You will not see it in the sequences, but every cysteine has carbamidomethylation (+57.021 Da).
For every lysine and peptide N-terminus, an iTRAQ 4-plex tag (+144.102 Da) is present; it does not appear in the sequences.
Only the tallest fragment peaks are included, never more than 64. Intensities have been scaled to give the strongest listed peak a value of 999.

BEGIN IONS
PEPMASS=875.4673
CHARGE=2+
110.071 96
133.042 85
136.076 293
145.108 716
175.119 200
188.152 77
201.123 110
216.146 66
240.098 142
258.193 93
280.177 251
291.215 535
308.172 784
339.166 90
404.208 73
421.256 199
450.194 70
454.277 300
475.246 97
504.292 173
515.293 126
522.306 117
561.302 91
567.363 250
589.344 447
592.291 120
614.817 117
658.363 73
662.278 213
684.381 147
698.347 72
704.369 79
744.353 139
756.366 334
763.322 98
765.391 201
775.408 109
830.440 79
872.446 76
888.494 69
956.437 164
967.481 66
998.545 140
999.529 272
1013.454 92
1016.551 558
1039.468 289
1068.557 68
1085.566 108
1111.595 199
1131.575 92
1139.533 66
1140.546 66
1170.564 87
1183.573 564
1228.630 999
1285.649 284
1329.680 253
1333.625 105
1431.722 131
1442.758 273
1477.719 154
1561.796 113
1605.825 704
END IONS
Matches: {"YITPDQLADLYK with a sodium ion in place of a proton (+21.982 Da); the site is not settled": 0.90}
Protein match: Alpha-enolase (Eno1, P17182) | Position in protein: 270-281 | Taxon: Mus musculus | Observed mass: 1748.920 Da
What each peak is: imm. Y (136.08); whole tag (145.11); a1 (280.18); y1 (291.22); b1 (308.17); b2 (421.26); int(QLAD(na)) (450.19); y2 (454.28); b3-H2O (504.29); b3 (522.31); y3 (567.36); y9++ (614.82); int(PDQLAD(na)) (662.28); y4 (704.37); y5 (775.41); y6 (888.49); y7-H2O (998.55); y7-NH3 (999.53); y7 (1016.55); y8 (1131.58); b9 (1183.57); y9 (1228.63); y10 (1329.68); y11 (1442.76)

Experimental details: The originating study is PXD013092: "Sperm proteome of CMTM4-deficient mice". Species of origin: Mus musculus. Recorded for this sample: material: sperm; itraq mix: Cmtm4 knockout and wild type. Protein digestion was performed with trypsin. The mass spectrometer was Q Exactive.